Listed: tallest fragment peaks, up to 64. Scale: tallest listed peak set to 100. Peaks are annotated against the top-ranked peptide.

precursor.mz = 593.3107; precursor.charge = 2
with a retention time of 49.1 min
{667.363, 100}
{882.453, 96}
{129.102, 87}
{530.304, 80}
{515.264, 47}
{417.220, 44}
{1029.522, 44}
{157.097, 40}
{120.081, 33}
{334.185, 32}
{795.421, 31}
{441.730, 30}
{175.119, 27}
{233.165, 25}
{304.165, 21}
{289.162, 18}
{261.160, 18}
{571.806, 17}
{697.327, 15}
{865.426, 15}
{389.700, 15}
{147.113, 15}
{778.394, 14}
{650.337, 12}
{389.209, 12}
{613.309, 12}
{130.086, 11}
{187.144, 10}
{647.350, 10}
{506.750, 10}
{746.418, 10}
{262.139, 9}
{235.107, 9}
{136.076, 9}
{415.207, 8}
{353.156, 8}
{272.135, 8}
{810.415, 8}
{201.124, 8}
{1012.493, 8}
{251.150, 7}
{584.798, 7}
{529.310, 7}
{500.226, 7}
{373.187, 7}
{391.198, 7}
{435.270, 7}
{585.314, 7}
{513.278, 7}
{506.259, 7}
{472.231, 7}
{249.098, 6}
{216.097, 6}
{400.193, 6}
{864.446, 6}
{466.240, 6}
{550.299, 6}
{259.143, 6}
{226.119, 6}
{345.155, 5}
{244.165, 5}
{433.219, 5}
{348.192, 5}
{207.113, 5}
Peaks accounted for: y5 667.363, y7 882.453, a1 129.102, y4 530.304, y8^2+ 515.264, y3 417.220, y8 1029.522, b1 157.097, immonium F 120.081, y5^2+ 334.185, y6 795.421, y7^2+ 441.730, y1 175.119, b2 304.165, y2 289.162, y7-17 865.426, y6-17^2+ 389.700, y6-17 778.394, y5-17 650.337, y8-17^2+ 506.750, int FS 235.107, int SQH 353.156, y2-17 272.135, y8-17 1012.493, int HL 251.150, parent-17^2+ 584.798, int FSQH 500.226, b3-18 373.187, b3 391.198, y4-17 513.278, b8^2+ 506.259, int SQ 216.097, y3-17 400.193, y7-18 864.446, int SQHL 466.240, y7-17^2+ 433.219, int FS-28 207.113
Peptide call: (carb)-IFSQHLQNR
Assignment confidence: 99%
Alternatives: nothing close
Chemical formula: C51H80N18O15; Protein's organism: Homo sapiens; Observed mass: 1184.607 Da; Order taken from the database: none

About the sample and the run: Taxonomy: Homo sapiens. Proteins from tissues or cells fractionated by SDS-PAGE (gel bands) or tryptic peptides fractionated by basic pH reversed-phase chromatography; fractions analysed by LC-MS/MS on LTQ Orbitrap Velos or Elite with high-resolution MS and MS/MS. The sample: clinical group: histologically normal; time: adult; material: CD4+ T cells; extract: basic reversed-phase peptide fractionation; method: basic reversed-phase fractionation, LTQ Orbitrap Elite; fraction: 18. Digestion protease: trypsin. The experiment used HCD for fragmentation.